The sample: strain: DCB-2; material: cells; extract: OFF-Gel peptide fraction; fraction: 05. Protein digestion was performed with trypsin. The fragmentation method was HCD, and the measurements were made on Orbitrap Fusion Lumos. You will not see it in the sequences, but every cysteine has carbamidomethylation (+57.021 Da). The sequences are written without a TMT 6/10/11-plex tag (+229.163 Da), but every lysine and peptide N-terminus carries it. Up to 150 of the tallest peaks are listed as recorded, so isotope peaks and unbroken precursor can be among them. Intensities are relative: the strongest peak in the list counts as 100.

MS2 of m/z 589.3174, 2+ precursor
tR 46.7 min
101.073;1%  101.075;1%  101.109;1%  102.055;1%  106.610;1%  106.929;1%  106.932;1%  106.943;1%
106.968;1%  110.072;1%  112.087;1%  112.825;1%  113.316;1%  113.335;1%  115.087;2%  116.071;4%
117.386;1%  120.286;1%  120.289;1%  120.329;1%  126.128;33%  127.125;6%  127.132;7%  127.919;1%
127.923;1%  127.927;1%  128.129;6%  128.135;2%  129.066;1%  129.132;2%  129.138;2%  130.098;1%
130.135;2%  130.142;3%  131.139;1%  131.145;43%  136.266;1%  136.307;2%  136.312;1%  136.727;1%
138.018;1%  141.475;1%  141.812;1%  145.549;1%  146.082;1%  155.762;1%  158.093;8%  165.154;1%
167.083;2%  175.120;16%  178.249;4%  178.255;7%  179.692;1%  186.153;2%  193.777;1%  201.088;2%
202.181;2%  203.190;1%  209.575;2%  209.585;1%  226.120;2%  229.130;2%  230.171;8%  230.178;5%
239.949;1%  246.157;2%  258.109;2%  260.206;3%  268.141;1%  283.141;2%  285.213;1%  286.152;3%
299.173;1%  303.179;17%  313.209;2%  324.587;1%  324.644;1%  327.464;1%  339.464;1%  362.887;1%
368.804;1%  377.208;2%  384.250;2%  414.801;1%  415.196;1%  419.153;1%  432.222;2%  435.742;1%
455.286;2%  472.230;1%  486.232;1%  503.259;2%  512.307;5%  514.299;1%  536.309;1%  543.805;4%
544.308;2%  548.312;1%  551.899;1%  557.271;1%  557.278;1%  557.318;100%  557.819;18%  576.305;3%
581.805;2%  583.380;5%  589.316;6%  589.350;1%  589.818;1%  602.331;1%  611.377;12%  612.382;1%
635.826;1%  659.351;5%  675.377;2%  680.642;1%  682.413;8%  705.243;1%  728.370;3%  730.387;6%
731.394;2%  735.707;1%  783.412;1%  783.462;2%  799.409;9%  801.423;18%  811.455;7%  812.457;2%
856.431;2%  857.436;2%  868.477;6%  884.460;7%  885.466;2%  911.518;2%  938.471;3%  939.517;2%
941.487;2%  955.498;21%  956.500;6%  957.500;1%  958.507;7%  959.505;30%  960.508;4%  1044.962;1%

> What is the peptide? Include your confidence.
  M[Oxidation]AAGVAEGAR: 99%

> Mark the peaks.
[(102.055, "E immonium"), (112.087, "R-NH3 immonium"), (126.128, "tag reporter"), (127.125, "tag reporter"), (127.132, "tag reporter"), (128.129, "tag reporter"), (128.135, "tag reporter"), (129.132, "tag reporter"), (129.138, "tag reporter"), (130.135, "tag reporter"), (130.142, "tag reporter"), (131.139, "tag reporter"), (131.145, "tag reporter"), (158.093, "y1-NH3"), (175.120, "y1"), (229.130, "y2-NH3"), (230.171, "tag ion"), (246.157, "y2"), (258.109, "internal-AEG"), (286.152, "y3-NH3"), (299.173, "internal-AAGV"), (303.179, "y3"), (377.208, "b1"), (415.196, "y4-NH3"), (432.222, "y4"), (455.286, "b3-CH4SO"), (486.232, "y5-NH3"), (503.259, "y5"), (512.307, "b4-CH4SO"), (548.312, "a4"), (557.318, "precursor-CH4SO 2+"), (557.819, "precursor-CH4SO 2+ 13C"), (576.305, "b4"), (589.316, "precursor 2+"), (589.818, "precursor 2+ 13C"), (602.331, "y6"), (611.377, "b5-CH4SO"), (612.382, "b5-CH4SO 13C"), (659.351, "y7"), (675.377, "b5"), (682.413, "b6-CH4SO"), (730.387, "y8"), (731.394, "y8 13C"), (783.412, "y9-H2O"), (801.423, "y9"), (811.455, "b7-CH4SO"), (812.457, "b7-CH4SO 13C"), (868.477, "b8-CH4SO"), (939.517, "b9-CH4SO")]